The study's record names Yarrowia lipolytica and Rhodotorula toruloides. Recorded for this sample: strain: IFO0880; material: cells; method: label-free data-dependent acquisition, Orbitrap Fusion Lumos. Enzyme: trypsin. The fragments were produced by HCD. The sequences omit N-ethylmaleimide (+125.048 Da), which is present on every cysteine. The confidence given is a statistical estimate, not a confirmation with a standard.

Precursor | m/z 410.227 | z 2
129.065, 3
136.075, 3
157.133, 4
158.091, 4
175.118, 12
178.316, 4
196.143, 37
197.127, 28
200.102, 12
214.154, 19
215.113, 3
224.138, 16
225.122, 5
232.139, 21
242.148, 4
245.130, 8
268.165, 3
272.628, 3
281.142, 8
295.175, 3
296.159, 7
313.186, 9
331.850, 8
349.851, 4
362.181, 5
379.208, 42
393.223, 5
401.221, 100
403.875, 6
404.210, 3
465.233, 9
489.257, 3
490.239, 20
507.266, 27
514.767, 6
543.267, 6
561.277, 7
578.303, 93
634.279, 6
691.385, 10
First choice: QLAQFGR
Assignment confidence: 99%
Other contenders: none in contention
Molecular formula: C36H58N12O10; Share of listed intensity explained: 75%; Backbone bonds with an ion: 6 of 6; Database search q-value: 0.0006; Precursor neutral mass: 818.439 Da
Assigned peaks:
  401.221 precursor-18^2
  578.303 y5
  379.208 y3
  507.266 y4
  232.139 y2
  490.239 y4-17
  214.154 a2
  224.138 b2-18
  200.102 AQ internal
  175.118 y1
  691.385 y6
  313.186 b3
  281.142 y5-17^2
  561.277 y5-17
  296.159 b3-17
  225.122 b2-17
  362.181 y3-17
  158.091 y1-17
  242.148 b2
  215.113 y2-17
  295.175 b3-18
  489.257 y4-18